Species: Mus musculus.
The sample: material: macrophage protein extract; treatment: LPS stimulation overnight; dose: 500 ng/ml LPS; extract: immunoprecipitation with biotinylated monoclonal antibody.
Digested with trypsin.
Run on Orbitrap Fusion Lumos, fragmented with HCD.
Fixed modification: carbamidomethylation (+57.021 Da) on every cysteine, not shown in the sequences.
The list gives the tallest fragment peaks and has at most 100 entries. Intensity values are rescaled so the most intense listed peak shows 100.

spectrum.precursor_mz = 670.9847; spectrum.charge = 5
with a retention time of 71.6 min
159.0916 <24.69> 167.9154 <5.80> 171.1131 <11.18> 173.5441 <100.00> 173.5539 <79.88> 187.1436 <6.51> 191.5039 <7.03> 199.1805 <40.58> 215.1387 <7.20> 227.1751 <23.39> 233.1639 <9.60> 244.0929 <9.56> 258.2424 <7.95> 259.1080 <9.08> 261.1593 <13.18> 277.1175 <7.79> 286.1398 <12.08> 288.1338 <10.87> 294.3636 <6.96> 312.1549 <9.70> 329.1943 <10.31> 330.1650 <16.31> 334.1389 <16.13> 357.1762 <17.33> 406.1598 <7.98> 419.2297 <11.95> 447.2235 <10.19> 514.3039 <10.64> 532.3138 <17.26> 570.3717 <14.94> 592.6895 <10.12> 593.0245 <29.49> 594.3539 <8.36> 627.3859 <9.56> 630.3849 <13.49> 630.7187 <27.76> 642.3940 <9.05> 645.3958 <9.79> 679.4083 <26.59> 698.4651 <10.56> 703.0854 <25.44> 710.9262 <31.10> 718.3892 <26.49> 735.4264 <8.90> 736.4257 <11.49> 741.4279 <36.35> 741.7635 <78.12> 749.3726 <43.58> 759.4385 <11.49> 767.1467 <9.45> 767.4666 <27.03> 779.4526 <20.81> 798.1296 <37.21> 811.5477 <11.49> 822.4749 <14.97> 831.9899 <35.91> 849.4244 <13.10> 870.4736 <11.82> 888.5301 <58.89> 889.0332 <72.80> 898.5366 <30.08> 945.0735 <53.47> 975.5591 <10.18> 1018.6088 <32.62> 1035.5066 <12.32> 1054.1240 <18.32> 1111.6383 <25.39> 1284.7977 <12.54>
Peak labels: y19^3 13C at 741.7635; y15^2 13C at 889.0332; y15^2 at 888.5301; y16^2 at 945.0735; a2 at 199.1805; y21^3 at 798.1296; y19^3 at 741.4279; y14^2 at 831.9899; y17^2 at 1018.6088; y12^2 at 710.9262; y16^3 13C at 630.7187; y13^2 at 767.4666; y17^3 at 679.4083; y18^3 at 703.0854; y19^2 at 1111.6383; b2 at 227.1751; y18^2 at 1054.1240; int. LNE at 357.1762; b5 at 532.3138; int. DAF at 334.1389; y5 at 570.3717; y16^3 at 630.3849; int. FL at 261.1593; int. GLD at 286.1398; int. LGTF at 419.2297; b8-H2O at 870.4736; b7 at 759.4385; y7 at 811.5477; int. LG at 171.1131; b5-H2O at 514.3039; y6 at 698.4651; y3 at 329.1943; int. LDAF at 447.2235; y15^3 at 592.6895; b6 at 645.3958; int. FL-CO at 233.1639; int. NE at 244.0929; b6-H2O at 627.3859; y11^2 at 642.3940
Rank 1: LLGTFLNEAGLDAFLLELHEMIVLKLKGPR
P(correct): 99%
PTMs: none; Error: +1.1 ppm; Intensity explained: 62%